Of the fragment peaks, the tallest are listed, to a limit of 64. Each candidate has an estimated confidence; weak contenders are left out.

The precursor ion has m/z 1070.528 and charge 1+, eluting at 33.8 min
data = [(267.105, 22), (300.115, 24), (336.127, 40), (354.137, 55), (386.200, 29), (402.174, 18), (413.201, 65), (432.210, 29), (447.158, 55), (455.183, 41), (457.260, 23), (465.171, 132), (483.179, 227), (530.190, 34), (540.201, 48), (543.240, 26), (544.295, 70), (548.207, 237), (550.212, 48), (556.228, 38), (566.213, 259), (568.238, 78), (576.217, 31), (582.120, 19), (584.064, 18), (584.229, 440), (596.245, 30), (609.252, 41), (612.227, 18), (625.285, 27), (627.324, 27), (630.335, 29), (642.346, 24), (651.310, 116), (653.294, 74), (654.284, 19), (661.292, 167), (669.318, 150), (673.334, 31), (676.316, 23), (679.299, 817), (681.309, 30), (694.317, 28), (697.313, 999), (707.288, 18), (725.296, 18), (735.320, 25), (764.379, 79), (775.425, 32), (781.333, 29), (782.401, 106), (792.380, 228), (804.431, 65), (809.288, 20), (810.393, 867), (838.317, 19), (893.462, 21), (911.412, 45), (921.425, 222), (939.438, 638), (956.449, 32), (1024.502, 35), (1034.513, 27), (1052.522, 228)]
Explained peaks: [(267.11, "b2"), (354.14, "b3"), (455.18, "a4"), (457.26, "int. ETII"), (465.17, "b4-H2O"), (483.18, "b4"), (556.23, "a5"), (566.21, "b5-H2O"), (584.23, "b5"), (669.32, "a6"), (679.30, "b6-H2O"), (697.31, "b6"), (782.40, "a7"), (792.38, "b7-H2O"), (804.43, "y7"), (810.39, "b7"), (921.43, "b8-H2O"), (939.44, "b8"), (1052.52, "parent-H2O")]
ID: EHSETIIEL - 99%
PTMs: none | Monoisotopic mass: 1069.5292 Da | Matched intensity: 74% | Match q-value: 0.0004 | Protein: Girdin (CCDC88A, Q3V6T2) | Residues: 206-214

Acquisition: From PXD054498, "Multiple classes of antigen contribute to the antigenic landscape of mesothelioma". Material from Homo sapiens was analysed. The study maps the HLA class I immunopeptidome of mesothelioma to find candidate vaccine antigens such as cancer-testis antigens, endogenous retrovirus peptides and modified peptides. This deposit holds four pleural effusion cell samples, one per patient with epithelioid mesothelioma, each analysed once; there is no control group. Sample details: material: pleural effusion cells; clinical group: epithelioid malignant pleural mesothelioma; extract: HLA class I peptides (W6/32 immunoprecipitation). Which protease was used? None; the peptides were measured undigested. The mass spectrometer was Bruker Daltonics timsTOF series.